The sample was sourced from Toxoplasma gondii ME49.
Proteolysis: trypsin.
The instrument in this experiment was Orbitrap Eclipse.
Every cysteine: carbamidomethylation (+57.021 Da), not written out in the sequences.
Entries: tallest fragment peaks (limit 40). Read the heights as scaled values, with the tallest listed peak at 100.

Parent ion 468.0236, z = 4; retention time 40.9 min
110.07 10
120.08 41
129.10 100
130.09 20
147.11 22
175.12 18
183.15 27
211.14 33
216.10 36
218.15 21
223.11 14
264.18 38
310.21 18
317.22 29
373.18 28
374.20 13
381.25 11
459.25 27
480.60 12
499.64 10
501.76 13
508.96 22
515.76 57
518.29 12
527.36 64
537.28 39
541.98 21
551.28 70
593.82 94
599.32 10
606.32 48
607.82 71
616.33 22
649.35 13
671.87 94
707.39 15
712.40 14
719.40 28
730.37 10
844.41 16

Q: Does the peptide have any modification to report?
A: No, none to report.

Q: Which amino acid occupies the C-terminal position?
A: K = lysine.

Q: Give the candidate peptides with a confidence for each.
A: {"RTDFARPGEALKPIVAK": "99%"}

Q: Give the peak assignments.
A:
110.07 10 n/a
120.08 41 imm F
129.10 100 y1-H2O
130.09 20 y1-NH3
147.11 22 y1
175.12 18 n/a
183.15 27 int PI-CO
211.14 33 int PI
216.10 36 n/a
218.15 21 y2
223.11 14 n/a
264.18 38 y5^2+
310.21 18 int PIV
317.22 29 y3
373.18 28 b3
374.20 13 b6^2+
381.25 11 int PIVA
459.25 27 n/a
480.60 12 b13^3+
499.64 10 y14^3+
501.76 13 n/a
508.96 22 n/a
515.76 57 b9^2+
518.29 12 b14^3+
527.36 64 y5
537.28 39 n/a
541.98 21 n/a
551.28 70 b10^2+
593.82 94 n/a
599.32 10 n/a
606.32 48 n/a
607.82 71 b11^2+
616.33 22 n/a
649.35 13 n/a
671.87 94 b12^2+
707.39 15 n/a
712.40 14 n/a
719.40 28 n/a
730.37 10 b6-NH3
844.41 16 n/a

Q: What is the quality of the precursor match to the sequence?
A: The error is +1.1 ppm, given a calculated m/z of 468.0231.

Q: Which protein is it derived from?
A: Cwf21 protein (TGME49_282140, S8F6P8), residues 30 to 46.

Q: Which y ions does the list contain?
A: y1, y2, y3, y5 and y14.

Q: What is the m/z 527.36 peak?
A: The peak at m/z 527.36 is assigned to y5, which represents the last 5 residues (PIVAK), charge 1+.